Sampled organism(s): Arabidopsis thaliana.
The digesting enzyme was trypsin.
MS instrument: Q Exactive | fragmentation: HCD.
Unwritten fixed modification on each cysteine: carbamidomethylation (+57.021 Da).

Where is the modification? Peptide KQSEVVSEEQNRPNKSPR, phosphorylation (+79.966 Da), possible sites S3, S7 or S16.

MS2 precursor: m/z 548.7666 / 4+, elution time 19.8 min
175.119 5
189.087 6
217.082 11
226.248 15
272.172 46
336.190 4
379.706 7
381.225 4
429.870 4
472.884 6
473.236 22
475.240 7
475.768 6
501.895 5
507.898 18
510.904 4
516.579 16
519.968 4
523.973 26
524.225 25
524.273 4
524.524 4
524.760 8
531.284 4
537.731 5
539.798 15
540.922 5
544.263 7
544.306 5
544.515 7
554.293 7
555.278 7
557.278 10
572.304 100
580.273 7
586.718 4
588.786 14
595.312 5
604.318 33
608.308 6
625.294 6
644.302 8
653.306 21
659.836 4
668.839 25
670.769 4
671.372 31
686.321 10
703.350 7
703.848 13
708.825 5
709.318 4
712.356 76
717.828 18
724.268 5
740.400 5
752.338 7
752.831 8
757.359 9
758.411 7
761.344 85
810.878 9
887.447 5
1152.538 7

y9^2 at 588.786, y10^2 at 653.306 and y11^2 at 717.828 can be matched with the modification on S16, but not with it on S7. The modification must be on S16, not on S3, to fit b5 at 572.304, b6 at 671.372 and y12^2 at 761.344. Modification site S16, peptide KQSEVVSEEQNRPNKS[Phospho]PR.

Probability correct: 0.99
Labelled peaks: 175.119 -> y1, 272.172 -> y2, 524.760 -> y8^2, 588.786 -> y9^2, 653.306 -> y10^2, 717.828 -> y11^2, 761.344 -> y12^2, 507.898 -> y12^3, 810.878 -> y13^2, 540.922 -> y13^3, 473.236 -> b4, 572.304 -> b5, 671.372 -> b6, 336.190 -> b6^2, 758.411 -> b7, 379.706 -> b7^2, 887.447 -> b8, 475.768 -> y8-98^2, 539.798 -> y9-98^2, 580.273 -> y9-17^2, 604.318 -> y10-98^2, 644.302 -> y10-18^2, 668.839 -> y11-98^2, 708.825 -> y11-18^2, 709.318 -> y11-17^2, 712.356 -> y12-98^2, 752.338 -> y12-18^2, 752.831 -> y12-17^2, 554.293 -> b5-18, 555.278 -> b5-17, 740.400 -> b7-18, 544.306 -> a5, 524.273 -> prec-98^4, 544.263 -> prec-18^4, 544.515 -> prec-17^4, 189.087 -> int(SE-28), 217.082 -> int(SE), 524.524 -> prec-98^4 13C